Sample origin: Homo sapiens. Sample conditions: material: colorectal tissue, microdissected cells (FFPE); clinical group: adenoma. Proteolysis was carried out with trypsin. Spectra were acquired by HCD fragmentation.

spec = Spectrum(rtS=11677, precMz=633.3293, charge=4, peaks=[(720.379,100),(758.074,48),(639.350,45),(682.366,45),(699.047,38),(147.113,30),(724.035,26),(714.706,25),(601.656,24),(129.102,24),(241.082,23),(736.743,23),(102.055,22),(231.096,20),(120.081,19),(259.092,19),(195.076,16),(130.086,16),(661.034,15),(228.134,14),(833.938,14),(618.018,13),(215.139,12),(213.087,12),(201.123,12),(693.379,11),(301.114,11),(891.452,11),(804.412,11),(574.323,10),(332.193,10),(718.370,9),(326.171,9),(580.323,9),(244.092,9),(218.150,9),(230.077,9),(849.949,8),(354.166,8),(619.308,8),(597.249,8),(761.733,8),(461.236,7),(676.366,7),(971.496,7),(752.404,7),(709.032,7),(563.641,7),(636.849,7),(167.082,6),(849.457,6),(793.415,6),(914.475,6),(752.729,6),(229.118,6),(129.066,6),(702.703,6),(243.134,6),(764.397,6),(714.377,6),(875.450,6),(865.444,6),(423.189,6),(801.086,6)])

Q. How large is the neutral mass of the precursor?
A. Taking the proton mass 1.00728 off the m/z and then multiplying by 4 gives 2529.288 Da.

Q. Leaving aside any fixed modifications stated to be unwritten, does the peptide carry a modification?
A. Yes, the peptide is modified: oxidation on M9.

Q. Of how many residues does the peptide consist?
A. The peptide is 21 residues long.

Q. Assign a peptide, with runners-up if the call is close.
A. EEINELNRM(ox)IQRLTAEIENAK
Confidence in the match: secure, 99%

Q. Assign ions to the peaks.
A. 720.379 y18³⁺, 758.074 y19³⁺, 639.350 y16³⁺, 682.366 y17³⁺, 147.113 y1, 601.656 y15³⁺, 129.102 y1-H2O, 241.082 b2-H2O, 102.055 a1, 231.096 a2, 259.092 b2, 130.086 y1-NH3, 228.134 int(IN), 215.139 int(LT), 201.123 y2-NH3, 574.323 y5, 332.193 y3, 244.092 int(NE), 218.150 y2, 354.166 b3-H2O, 597.249 b5-H2O, 461.236 y4, 971.496 y9-NH3, 563.641 y14³⁺, 636.849 y11²⁺, 914.475 b15²⁺, 243.134 int(EI), 875.450 y8, 801.086 y20³⁺